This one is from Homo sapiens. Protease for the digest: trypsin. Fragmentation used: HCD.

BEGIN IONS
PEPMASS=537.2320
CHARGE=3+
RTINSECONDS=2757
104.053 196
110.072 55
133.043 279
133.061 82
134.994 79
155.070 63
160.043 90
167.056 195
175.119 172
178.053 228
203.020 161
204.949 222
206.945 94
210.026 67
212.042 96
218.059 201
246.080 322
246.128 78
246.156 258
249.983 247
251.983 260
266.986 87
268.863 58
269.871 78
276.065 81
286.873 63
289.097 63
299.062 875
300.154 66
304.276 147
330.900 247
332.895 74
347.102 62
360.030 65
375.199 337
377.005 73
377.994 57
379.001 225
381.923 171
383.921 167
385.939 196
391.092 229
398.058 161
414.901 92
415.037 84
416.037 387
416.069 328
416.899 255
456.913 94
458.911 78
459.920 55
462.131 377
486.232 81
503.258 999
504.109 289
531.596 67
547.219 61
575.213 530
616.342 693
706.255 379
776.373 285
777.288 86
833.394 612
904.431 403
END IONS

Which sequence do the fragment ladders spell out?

Precursor m/z 537.2320 at 3+ works out to 1608.674 Da neutral mass.

We read the y series from the C-terminus, starting from water plus a proton (19.018):
y1 175.119: +156.101 = R
y2 246.156: +71.037 = A
y3 375.199: +129.043 = E
y4 503.258: +128.059 = Q
y5 616.342: +113.084 = L/I
y6 776.373: +160.031 = C(+57.02)
y7 833.394: +57.021 = G
y8 904.431: +71.037 = A
Going from the last y ion to the whole peptide (MH+): 705.25 = a gap of unknown composition

We read the b series from the N-terminus, starting from a proton (1.007):
b2 276.065: +275.058 = a gap (could be C(+57.02) + D, in either order)
b3 391.092: +115.027 = D
b4 462.131: +71.039 = A
b5 575.213: +113.082 = L/I
b6 706.255: +131.042 = M
b7 777.288: +71.033 = A

Putting the steps together: (275.058 Da)DALMAGC(cam)LQEAR. This is not a full sequence. L is written for L/I.

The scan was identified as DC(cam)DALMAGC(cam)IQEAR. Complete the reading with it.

DC(cam) weighs 275.058, for the gap of 275.058.
Total: 1608.669 Da calculated, 1608.674 Da from the precursor.

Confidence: 99%
Matched peaks:
  175.119 y1+
  246.156 y2+
  375.199 y3+
  503.258 y4+
  616.342 y5+
  776.373 y6+
  833.394 y7+
  904.431 y8+
  276.065 b2+
  391.092 b3+
  462.131 b4+
  575.213 b5+
  706.255 b6+
  777.288 b7+
  486.232 y4-NH3+
  547.219 a5+
  218.059 internal GC(cam)
  289.097 internal AGC(cam)
  300.154 internal DAL
  347.102 internal C(cam)DA
  104.053 immonium M
  133.043 immonium C(cam)